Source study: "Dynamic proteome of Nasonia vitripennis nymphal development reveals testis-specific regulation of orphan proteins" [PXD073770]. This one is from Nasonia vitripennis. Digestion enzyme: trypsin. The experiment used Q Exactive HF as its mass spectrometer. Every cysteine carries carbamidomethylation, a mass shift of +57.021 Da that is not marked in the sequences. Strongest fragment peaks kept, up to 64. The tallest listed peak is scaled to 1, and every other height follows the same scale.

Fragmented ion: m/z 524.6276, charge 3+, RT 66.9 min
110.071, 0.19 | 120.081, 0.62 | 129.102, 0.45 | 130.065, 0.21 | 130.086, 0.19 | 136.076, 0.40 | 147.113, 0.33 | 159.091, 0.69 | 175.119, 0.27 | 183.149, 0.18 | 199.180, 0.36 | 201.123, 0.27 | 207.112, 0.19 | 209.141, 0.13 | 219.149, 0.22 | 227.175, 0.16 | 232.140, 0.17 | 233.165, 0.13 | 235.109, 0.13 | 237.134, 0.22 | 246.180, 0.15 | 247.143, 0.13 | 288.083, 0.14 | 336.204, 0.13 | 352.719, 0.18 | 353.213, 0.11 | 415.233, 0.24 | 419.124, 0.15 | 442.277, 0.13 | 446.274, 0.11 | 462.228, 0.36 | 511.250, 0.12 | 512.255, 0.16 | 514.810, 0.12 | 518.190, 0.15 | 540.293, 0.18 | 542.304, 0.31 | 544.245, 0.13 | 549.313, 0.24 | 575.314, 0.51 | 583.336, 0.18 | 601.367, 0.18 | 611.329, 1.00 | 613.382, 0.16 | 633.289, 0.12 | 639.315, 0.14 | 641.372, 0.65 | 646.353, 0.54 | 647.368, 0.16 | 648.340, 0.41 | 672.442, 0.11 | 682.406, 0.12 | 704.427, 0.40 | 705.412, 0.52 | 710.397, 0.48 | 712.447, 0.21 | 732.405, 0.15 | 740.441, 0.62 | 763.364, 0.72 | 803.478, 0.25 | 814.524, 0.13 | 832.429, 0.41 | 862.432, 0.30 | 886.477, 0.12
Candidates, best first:
1) RGQSLVVWAITEGR (prob. 99%)
PTMs: none
Formula: C69H114N22O20
Share of listed intensity explained: 27%
Bond coverage: 8 of 13
Neutral mass: 1570.861 Da
What each peak is:
110.071, 0.19 unassigned | 120.081, 0.62 unassigned | 129.102, 0.45 unassigned | 130.065, 0.21 unassigned | 130.086, 0.19 unassigned | 136.076, 0.40 unassigned | 147.113, 0.33 unassigned | 159.091, 0.69 imm(W) | 175.119, 0.27 y1 | 183.149, 0.18 unassigned | 199.180, 0.36 unassigned | 201.123, 0.27 unassigned | 207.112, 0.19 unassigned | 209.141, 0.13 unassigned | 219.149, 0.22 unassigned | 227.175, 0.16 unassigned | 232.140, 0.17 y2 | 233.165, 0.13 unassigned | 235.109, 0.13 unassigned | 237.134, 0.22 unassigned | 246.180, 0.15 unassigned | 247.143, 0.13 unassigned | 288.083, 0.14 unassigned | 336.204, 0.13 unassigned | 352.719, 0.18 unassigned | 353.213, 0.11 unassigned | 415.233, 0.24 unassigned | 419.124, 0.15 unassigned | 442.277, 0.13 unassigned | 446.274, 0.11 unassigned | 462.228, 0.36 y4 | 511.250, 0.12 unassigned | 512.255, 0.16 unassigned | 514.810, 0.12 unassigned | 518.190, 0.15 unassigned | 540.293, 0.18 unassigned | 542.304, 0.31 b5 | 544.245, 0.13 unassigned | 549.313, 0.24 unassigned | 575.314, 0.51 y5 | 583.336, 0.18 unassigned | 601.367, 0.18 unassigned | 611.329, 1.00 unassigned | 613.382, 0.16 unassigned | 633.289, 0.12 unassigned | 639.315, 0.14 unassigned | 641.372, 0.65 b6 | 646.353, 0.54 y6 | 647.368, 0.16 unassigned | 648.340, 0.41 unassigned | 672.442, 0.11 unassigned | 682.406, 0.12 unassigned | 704.427, 0.40 unassigned | 705.412, 0.52 unassigned | 710.397, 0.48 unassigned | 712.447, 0.21 a7 | 732.405, 0.15 unassigned | 740.441, 0.62 b7 | 763.364, 0.72 unassigned | 803.478, 0.25 unassigned | 814.524, 0.13 unassigned | 832.429, 0.41 y7 | 862.432, 0.30 unassigned | 886.477, 0.12 unassigned
Another precursor seems to contribute: HVVFGAVVDGMDVVK (3+), giving y1 147.113, b2 237.134, y2 246.180, b3 336.204, b5 540.293, b6 611.329, y6 648.340, b7 710.397, y7 763.364, y8 862.432